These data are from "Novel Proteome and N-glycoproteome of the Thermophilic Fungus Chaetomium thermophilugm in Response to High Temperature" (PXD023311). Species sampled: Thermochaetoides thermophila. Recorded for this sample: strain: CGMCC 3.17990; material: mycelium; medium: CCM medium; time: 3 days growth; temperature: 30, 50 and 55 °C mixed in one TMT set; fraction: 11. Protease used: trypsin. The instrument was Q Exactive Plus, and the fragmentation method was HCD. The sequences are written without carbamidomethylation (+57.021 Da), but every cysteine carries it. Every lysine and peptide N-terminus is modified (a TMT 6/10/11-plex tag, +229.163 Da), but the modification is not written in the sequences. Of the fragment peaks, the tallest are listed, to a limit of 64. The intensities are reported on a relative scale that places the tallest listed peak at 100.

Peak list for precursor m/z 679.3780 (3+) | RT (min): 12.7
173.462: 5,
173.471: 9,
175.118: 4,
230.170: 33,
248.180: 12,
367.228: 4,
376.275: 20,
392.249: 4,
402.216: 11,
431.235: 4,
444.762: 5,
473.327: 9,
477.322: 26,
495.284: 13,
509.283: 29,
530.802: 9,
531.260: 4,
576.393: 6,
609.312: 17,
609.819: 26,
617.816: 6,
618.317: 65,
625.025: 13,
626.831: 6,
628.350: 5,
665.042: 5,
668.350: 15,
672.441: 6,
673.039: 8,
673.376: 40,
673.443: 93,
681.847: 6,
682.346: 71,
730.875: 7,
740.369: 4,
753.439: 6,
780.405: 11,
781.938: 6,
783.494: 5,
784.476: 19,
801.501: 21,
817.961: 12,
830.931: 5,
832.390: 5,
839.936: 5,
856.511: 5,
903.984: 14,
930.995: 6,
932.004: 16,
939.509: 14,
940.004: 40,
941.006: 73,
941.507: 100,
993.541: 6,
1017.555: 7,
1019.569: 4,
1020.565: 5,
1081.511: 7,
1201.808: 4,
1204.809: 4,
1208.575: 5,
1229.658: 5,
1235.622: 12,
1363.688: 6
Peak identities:
376.275,y1 +K
477.322,y2 +T
576.393,y3 +V
673.443,y4 +P
801.501,y5 +Q
1019.569,y6 +W(diox)
753.439,y8(2+) +KE
817.961,y9(2+) +E
402.216,b2 +GD
531.260,b3 +E
444.762,b4(2+) +K
1017.555,b5 +E
509.283,b5(2+)
1235.622,b6 +W(diox)
618.317,b6(2+)
1363.688,b7 +Q
682.346,b7(2+)
730.875,b8(2+) +P
780.405,b9(2+) +V
830.931,b10(2+) +T
783.494,y5-H2O
784.476,y5-NH3
392.249,y5-H2O(2+)
609.312,b6-H2O(2+)
673.376,parent-H2O(3+)
230.170,whole tag
1020.565,y6+i
Hits:
- GDEKEW(diox)QPVTK [fairly confident]
Modifications: dioxidation on W6
Protein: Small ribosomal subunit protein uS5 (CTHT_0047910, G0SAV4)
Location: 38-48
Organism: Chaetomium thermophilum
Neutral mass: 2035.112 Da
Stretches of unproven order: G1-D2